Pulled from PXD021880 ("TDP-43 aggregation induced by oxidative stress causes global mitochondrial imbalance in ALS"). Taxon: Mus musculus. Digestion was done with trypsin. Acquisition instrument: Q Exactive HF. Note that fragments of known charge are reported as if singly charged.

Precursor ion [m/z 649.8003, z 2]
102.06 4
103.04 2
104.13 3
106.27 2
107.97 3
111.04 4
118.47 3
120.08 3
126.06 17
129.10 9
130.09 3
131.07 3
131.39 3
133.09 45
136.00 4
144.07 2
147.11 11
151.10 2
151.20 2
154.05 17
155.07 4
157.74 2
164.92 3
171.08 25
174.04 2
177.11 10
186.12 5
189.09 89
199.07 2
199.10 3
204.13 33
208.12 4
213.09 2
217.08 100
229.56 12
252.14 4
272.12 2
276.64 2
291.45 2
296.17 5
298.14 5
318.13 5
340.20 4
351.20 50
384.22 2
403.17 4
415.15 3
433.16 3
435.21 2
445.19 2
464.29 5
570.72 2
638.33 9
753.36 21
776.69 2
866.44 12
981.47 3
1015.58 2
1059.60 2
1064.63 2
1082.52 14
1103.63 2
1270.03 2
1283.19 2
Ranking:
1. SETDLDC(+71.04)IFGK | 0.90
Intensity explained: 64%
Backbone bonds with an ion: 9 of 10
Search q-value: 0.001
Organism: Mus musculus
Neutral mass: 1297.586 Da
Order not shown by the fragments: S1-E2
Interpreted peaks: 102.06 immonium E, 120.08 immonium F, 129.10 y1-H2O, 130.09 y1-NH3, 147.11 y1, 186.12 y2-H2O, 189.09 a2, 199.07 b2-H2O, 204.13 y2, 217.08 b2, 318.13 b3, 351.20 y3, 403.17 internal LDC(+71.04), 415.15 b4-H2O, 433.16 b4, 435.21 internal C(+71.04)IF, 445.19 internal TDLD, 464.29 y4, 638.33 y5, 753.36 y6, 866.44 y7, 981.47 y8, 1082.52 y9